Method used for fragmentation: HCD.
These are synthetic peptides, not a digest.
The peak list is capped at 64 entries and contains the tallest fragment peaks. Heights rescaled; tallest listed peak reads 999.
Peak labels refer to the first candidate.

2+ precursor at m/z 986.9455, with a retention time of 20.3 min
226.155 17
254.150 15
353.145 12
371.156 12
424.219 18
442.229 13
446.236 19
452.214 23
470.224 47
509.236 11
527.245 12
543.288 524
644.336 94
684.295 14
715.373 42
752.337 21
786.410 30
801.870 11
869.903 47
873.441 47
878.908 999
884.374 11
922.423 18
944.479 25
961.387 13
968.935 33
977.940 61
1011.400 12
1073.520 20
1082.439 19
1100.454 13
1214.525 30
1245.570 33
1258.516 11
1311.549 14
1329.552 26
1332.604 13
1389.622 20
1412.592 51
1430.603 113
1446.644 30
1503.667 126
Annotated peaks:
y4	446.236
y5	543.288
y6	644.336
y7	715.373
y8	786.410
y9	873.441
y10	944.479
y11	1073.520
y13	1245.570
y14	1332.604
y15	1389.622
y16	1446.644
y17	1503.667
y17^2+	752.337
y18^2+	801.870
y20^2+	878.908
y21^2+	922.423
b4	371.156
b5	470.224
b6	527.245
b13	1100.454
b15	1258.516
b16	1329.552
b17	1430.603
y20-H2O^2+	869.903
b4-H2O	353.145
b5-H2O	452.214
b6-H2O	509.236
b12-H2O	1011.400
b13-H2O	1082.439
b16-H2O	1311.549
b17-H2O	1412.592
a5	442.229
precursor-H2O^2+	977.940
internal PGV	254.150
Proposed peptide: ESPGVGGGSGDEASAATPPSSR - 0.99
PTMs: none | Elemental formula: C78H125N25O35 | Calculated monoisotopic mass: 1971.8770 Da | Explained intensity: 95% | Residues the ladder does not order: P3-G4, G10-D11, P19-R22